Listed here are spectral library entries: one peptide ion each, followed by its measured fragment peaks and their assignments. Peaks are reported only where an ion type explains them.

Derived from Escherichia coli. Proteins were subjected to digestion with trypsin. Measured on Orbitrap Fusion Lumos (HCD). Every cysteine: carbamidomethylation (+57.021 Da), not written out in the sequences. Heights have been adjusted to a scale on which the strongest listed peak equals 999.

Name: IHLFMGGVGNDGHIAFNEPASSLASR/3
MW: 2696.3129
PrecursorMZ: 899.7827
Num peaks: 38
175.1196 44 y1
223.1561 142 a2
251.1512 999 b2
364.2358 578 b3
511.3047 150 b4
620.3387 45 y6
642.3459 150 b5
668.3196 255 b13 2+
699.3672 44 b6
724.8615 201 b14 2+
760.3810 168 b15 2+
778.8975 73 y15 2+
788.4291 540 y8
833.9136 86 b16 2+
855.4579 91 b8
862.0864 140 y25 3+
862.4213 314 y25 3+ isotope
893.7788 85 p-H2O 3+
894.1091 178 p-NH3 3+
917.4718 147 y9
921.9436 170 y18 2+
955.4589 165 b18 2+
971.4770 63 y19 2+
999.9893 116 y20 2+
1028.4999 433 y21 2+
1031.5157 253 y10
1094.0197 349 y22 2+
1141.5435 58 b11
1159.0464 65 y23-NH3 2+
1167.5542 676 y23 2+
1178.5833 346 y11
1198.5704 89 b12
1215.0914 57 y24-H2O 2+
1215.5872 94 y24-NH3 2+
1224.0962 882 y24 2+
1249.6218 684 y12
1362.7054 214 y13
1556.7877 60 y15
Est. probability: 99%

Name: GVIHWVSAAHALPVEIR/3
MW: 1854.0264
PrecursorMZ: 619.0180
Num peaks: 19
175.1196 123 y1
288.2041 250 y2
407.2419 132 b4
467.7788 178 y8 2+
529.2932 322 y14 3+
529.7820 525 b10 2+
565.3007 511 b11 2+
566.9878 221 y15 3+
613.3688 999 y5
621.8423 463 b12 2+
631.8669 136 y12 2+
632.3721 177 y12 2+ isotope
724.9069 424 y13 2+
726.4536 333 y6
784.4256 173 b15 2+
793.4363 219 y14 2+
797.4905 456 y7
921.4960 377 b9
934.5504 121 y8
Est. probability: 99%